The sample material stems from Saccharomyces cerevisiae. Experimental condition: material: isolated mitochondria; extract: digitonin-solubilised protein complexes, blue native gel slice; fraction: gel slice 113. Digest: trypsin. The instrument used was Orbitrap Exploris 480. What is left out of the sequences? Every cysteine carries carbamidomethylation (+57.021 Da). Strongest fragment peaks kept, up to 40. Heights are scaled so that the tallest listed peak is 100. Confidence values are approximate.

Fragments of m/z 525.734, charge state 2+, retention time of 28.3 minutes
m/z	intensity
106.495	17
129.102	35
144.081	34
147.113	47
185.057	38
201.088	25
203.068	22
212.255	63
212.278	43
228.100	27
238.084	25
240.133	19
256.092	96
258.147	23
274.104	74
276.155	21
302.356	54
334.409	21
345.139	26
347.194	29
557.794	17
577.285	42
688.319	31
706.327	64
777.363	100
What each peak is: 147.113 y1 +K | 577.285 y5 | 706.327 y6 +E | 345.139 b3 +SEQ | 129.102 y1-H2O | 688.319 y6-H2O
Candidate: SEQESDEVK 90%
PTMs: none; Calculated mass: 1049.4513 Da; Bonds covered: 3 of 8; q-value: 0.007